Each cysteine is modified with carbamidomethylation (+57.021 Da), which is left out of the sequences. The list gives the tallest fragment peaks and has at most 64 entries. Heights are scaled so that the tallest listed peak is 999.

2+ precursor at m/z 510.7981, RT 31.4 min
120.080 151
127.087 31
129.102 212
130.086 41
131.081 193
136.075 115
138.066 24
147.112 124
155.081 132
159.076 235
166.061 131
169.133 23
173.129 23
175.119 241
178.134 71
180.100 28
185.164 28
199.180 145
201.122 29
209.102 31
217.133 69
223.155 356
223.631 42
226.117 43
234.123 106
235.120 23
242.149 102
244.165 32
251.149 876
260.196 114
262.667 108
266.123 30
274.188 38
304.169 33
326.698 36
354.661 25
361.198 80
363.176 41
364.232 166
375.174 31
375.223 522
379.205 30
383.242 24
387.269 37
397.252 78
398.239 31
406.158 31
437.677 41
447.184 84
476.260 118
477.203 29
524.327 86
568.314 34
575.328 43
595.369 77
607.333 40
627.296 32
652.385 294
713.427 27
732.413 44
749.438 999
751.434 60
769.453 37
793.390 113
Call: SALPGAHLVR (very high)
Mods: none | Formula: C45H77N15O12 | Theoretical neutral mass: 1019.5876 Da | Error: -5.8 ppm | Backbone bonds with an ion: 8 of 9 | From protein: Probable RNA/DNA demethylase ALKBH6 (Alkbh6, Q8K2U2) | Species: Mus musculus | Observed mass: 1019.582 Da
Fragment matches:
120.080 151 none
127.087 31 none
129.102 212 none
130.086 41 none
131.081 193 a2
136.075 115 none
138.066 24 none
147.112 124 none
155.081 132 none
159.076 235 b2
166.061 131 none
169.133 23 none
173.129 23 none
175.119 241 y1
178.134 71 none
180.100 28 none
185.164 28 none
199.180 145 none
201.122 29 none
209.102 31 none
217.133 69 none
223.155 356 none
223.631 42 none
226.117 43 int. PGA
234.123 106 none
235.120 23 none
242.149 102 none
244.165 32 a3
251.149 876 none
260.196 114 none
262.667 108 none
266.123 30 int. GAH
274.188 38 y2
304.169 33 none
326.698 36 y6 2+
354.661 25 none
361.198 80 none
363.176 41 int. PGAH
364.232 166 none
375.174 31 none
375.223 522 y7 2+
379.205 30 int. GAHL
383.242 24 none
387.269 37 y3
397.252 78 none
398.239 31 none
406.158 31 none
437.677 41 none
447.184 84 none
476.260 118 int. PGAHL
477.203 29 none
524.327 86 y4
568.314 34 none
575.328 43 int. PGAHLV
595.369 77 y5
607.333 40 none
627.296 32 none
652.385 294 y6
713.427 27 none
732.413 44 y7-NH3
749.438 999 y7
751.434 60 none
769.453 37 none
793.390 113 none

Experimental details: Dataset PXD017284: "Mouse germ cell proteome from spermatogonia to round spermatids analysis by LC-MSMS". Organism of origin: Mus musculus. Recorded for this sample: material: male germ cells; fraction: fraction 5. Digestion protease: trypsin. For these measurements the instrument was Q Exactive HF and fragmentation was done by HCD.